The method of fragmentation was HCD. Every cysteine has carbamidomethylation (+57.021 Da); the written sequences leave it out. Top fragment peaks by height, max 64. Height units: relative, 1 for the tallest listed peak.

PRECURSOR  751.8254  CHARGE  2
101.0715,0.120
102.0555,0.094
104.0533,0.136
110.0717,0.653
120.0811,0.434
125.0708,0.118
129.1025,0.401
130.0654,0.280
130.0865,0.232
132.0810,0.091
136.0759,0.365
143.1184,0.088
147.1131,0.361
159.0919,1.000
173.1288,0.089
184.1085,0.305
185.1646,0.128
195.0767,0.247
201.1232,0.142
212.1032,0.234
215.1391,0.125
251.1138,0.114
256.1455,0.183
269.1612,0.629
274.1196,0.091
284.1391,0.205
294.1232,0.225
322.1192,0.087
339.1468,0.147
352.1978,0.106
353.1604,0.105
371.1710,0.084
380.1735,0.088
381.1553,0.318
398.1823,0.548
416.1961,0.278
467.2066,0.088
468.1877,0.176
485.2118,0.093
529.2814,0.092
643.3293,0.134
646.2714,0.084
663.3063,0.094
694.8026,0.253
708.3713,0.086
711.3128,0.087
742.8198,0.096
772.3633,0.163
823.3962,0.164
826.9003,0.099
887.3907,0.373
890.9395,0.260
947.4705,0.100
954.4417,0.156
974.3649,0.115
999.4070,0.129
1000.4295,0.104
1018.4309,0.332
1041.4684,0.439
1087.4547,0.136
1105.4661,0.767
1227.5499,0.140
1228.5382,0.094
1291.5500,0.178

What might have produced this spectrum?
NPWSMDENLM[Oxidation]HI
Confidence: near certain, 99%

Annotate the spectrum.
- immonium E, 102.0555
- immonium M, 104.0533
- immonium H, 110.0717
- immonium W, 159.0919
- a2, 184.1085
- b2-17, 195.0767
- b2, 212.1032
- internal PW-28, 256.1455
- y2, 269.1612
- internal WS, 274.1196
- internal PW, 284.1391
- y3-64, 352.1978
- internal PWS-18, 353.1604
- internal PWS, 371.1710
- b3-18, 380.1735
- b3-17, 381.1553
- b3, 398.1823
- y3, 416.1961
- b4-18, 467.2066
- b4-17, 468.1877
- b4, 485.2118
- y4, 529.2814
- y5, 643.3293
- y10^2+, 646.2714
- y11^2+, 694.8026
- y6-64, 708.3713
- prec-18^2+, 742.8198
- y6, 772.3633
- y7-64, 823.3962
- y7, 887.3907
- y8-64, 954.4417
- b8, 974.3649
- y8-18, 1000.4295
- y8, 1018.4309
- y9-64, 1041.4684
- b9, 1087.4547
- y9, 1105.4661
- y10-64, 1227.5499
- y10, 1291.5500

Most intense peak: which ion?
You are looking at immonium W at m/z 159.0919, which corresponds to the immonium ion of tryptophan.

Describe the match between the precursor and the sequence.
Theory gives m/z 751.8238; the error is then +2.2 ppm.

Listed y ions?
y2, y3, y4, y5, y6, y7, y8, y9, y10 and y11.